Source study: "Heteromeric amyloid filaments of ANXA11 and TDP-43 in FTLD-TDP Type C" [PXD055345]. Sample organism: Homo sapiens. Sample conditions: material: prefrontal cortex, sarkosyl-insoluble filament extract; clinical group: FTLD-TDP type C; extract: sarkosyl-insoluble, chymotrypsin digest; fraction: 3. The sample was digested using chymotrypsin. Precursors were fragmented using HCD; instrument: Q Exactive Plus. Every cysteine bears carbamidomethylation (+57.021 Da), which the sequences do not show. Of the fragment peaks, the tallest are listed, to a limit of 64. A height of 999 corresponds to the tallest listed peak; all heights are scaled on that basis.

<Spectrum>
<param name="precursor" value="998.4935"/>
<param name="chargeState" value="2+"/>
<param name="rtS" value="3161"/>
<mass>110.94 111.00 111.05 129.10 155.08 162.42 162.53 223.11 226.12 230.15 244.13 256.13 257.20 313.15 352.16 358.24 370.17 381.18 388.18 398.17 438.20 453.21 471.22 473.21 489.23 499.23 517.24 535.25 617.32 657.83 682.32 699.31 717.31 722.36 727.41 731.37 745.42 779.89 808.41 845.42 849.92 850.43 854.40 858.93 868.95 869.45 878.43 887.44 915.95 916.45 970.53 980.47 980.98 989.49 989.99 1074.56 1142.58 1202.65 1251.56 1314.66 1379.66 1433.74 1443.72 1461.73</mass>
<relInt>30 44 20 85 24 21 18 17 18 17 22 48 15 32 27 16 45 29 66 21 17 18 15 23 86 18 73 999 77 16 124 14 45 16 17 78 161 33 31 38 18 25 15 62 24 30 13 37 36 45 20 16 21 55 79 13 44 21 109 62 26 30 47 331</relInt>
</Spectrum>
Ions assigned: {"y2 +GF": 223.11, "y4 +TG": 381.18, "y5 +G": 438.20, "y6 +P": 535.25, "y7 +F": 682.32, "y9 +TA": 854.40, "y14": 1251.56, "y15 +K": 1379.66, "y18++ +KTK": 868.95, "b4": 388.18, "b5 +T": 489.23, "b6 +K": 617.32, "b7 +K": 745.42, "b10 +PGA": 970.53, "b12 +GD": 1142.58, "b14 +TA": 1314.66, "b14++": 657.83, "b15 +F": 1461.73, "b15++": 731.37, "b16++ +P": 779.89, "b17++ +G": 808.41, "b18++ +T": 858.93, "b19++ +G": 887.44, "b20++ +G": 915.95, "y6-H2O": 517.24, "b4-H2O": 370.17, "b5-H2O": 471.22, "b7-H2O": 727.41, "b15-H2O": 1443.72, "b15-H2O++": 722.36, "b18-H2O++": 849.92, "b19-H2O++": 878.43, "a15": 1433.74, "precursor-H2O++": 989.49, "precursor-NH3++": 989.99, "internal-PG": 155.08, "internal-PGA": 226.12, "internal-KT": 230.15, "internal-DK": 244.13, "internal-PGT": 256.13, "internal-KK": 257.20, "internal-PGTG": 313.15, "internal-KTK": 358.24, "internal-PGAGD": 398.17, "b18-H2O++ M+1": 850.43, "y18++ M+1": 869.45, "b20++ M+1": 916.45}
Call: SGDKTKKPGAGDTAFPGTGGF
Confidence: firm, 99%
Mods: none
Formula: C87H134N24O30
Backbone bonds with an ion: 14 of 20
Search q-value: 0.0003
Protein: RNA-binding protein 14 (RBM14, Q96PK6)
Organism: Homo sapiens
Measured neutral mass: 1994.972 Da